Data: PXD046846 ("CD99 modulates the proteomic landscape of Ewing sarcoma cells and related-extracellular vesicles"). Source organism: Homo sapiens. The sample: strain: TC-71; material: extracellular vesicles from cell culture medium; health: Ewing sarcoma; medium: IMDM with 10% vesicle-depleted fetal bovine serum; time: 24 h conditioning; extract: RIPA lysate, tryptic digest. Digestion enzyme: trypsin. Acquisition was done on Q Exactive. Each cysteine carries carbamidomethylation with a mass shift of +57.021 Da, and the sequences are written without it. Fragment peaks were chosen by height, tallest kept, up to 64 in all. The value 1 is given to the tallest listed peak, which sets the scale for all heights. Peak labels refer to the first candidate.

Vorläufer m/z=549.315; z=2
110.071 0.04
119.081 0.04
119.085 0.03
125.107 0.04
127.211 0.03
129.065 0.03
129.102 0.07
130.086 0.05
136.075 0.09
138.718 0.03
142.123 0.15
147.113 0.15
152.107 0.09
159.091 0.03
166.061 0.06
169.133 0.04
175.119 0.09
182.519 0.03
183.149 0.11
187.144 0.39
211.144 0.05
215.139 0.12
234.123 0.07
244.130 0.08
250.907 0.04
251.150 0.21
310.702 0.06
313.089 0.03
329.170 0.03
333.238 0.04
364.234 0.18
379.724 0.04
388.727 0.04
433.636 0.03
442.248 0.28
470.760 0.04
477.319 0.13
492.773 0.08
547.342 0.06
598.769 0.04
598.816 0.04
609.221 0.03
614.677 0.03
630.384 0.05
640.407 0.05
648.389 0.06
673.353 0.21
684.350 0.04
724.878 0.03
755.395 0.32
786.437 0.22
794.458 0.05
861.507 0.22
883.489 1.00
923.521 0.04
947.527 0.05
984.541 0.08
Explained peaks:
129.102	y1-H2O+
130.086	y1-NH3+
136.075	Imm-Y
147.113	y1+
183.149	internal PL-CO
187.144	a2+
211.144	internal PL
215.139	b2+
442.248	y7++
492.773	y8++
673.353	y5+
786.437	y6+
883.489	y7+
984.541	y8+
Best hit: LTPLYELVK and a sodium ion in place of a proton (+21.982 Da), position not fixed by the fragments
Confidence: 90%
Precursor neutral mass: 1096.615 Da